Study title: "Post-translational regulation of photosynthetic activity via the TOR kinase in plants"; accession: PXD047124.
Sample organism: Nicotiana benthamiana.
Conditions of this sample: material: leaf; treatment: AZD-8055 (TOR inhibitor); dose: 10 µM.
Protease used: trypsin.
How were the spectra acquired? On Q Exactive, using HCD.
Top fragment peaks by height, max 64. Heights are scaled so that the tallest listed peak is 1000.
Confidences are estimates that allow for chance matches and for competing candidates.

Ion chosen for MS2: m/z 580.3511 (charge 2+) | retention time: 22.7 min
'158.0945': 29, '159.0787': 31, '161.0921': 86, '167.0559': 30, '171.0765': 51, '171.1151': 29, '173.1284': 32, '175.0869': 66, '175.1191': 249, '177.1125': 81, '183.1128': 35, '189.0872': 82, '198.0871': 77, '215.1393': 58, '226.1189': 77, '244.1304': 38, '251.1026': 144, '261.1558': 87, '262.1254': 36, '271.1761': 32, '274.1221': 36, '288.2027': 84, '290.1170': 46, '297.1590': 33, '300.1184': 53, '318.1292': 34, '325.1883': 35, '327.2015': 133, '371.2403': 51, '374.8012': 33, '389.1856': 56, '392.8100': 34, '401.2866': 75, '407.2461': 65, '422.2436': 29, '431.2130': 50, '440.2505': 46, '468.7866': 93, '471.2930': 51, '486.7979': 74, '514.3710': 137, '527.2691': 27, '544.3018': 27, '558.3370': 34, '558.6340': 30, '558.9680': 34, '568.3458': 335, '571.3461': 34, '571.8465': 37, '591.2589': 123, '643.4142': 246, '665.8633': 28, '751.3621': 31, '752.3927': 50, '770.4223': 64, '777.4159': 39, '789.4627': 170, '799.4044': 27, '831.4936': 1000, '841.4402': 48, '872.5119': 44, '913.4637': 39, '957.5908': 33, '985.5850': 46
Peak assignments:
158.0945: y1-NH3
175.1191: y1
215.1393: b2
271.1761: y2-NH3
288.2027: y2
371.2403: b3
571.3461: p-H2O(2+)
571.8465: p-H2O(2+) 13C
789.4627: y7
957.5908: a9
985.5850: b9
Top hit: LTRPAYVALR
Probability correct: 90%
Competing matches: -
Modified residues: none; Calculated monoisotopic mass: 1158.6873 Da; Error: +0.3 ppm; Matched intensity: 16%; Backbone bonds with an ion: 4 of 9; Precursor neutral mass: 1158.688 Da